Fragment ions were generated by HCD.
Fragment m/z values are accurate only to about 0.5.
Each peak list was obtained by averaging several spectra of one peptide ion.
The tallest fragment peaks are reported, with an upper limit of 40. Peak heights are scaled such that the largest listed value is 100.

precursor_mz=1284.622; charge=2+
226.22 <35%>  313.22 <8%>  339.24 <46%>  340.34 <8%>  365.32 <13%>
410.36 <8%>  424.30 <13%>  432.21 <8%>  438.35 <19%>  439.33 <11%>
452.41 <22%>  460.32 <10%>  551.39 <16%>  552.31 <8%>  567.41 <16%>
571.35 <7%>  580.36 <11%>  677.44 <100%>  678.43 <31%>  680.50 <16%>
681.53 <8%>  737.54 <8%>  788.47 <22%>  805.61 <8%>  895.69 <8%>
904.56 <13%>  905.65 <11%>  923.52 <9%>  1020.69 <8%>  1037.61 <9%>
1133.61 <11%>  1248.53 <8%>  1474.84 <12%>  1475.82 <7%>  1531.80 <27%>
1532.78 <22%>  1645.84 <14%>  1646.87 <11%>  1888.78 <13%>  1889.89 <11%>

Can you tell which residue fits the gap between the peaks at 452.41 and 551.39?
Gap of 98.98 observed, consistent with residue mass 99.07 for valine (V).

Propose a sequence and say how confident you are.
{"LPQIVEGWNGPEDNDVQPSQFAK": "high, 99%"}

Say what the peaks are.
339.24 b(3) | 365.32 y(3) | 424.30 a(4) | 452.41 b(4) | 551.39 b(5) | 552.31 b(5) iso1 | 580.36 y(5) | 677.44 y(6) | 678.43 y(6) iso1 | 680.50 b(6) | 681.53 b(6) iso1 | 737.54 b(7) | 788.47 y(7)-NH3 | 805.61 y(7) | 895.69 a(8) | 904.56 y(8) | 923.52 b(8) | 1020.69 b(9)-NH3 | 1037.61 b(9) | 1133.61 y(10) | 1248.53 y(11) | 1474.84 y(13) | 1475.82 y(13) iso1 | 1531.80 y(14) | 1645.84 y(15) | 1888.78 y(17) | 1889.89 y(17) iso1

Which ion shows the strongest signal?
You are looking at y(6) at m/z 677.44, which corresponds to the last 6 residues (PSQFAK), charge 1+.

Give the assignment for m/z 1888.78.
Peak at m/z 1888.78, assigned y(17): the last 17 residues (GWNGPEDNDVQPSQFAK), charge 1+.

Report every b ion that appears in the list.
b3, b4, b5, b6, b7, b8 and b9.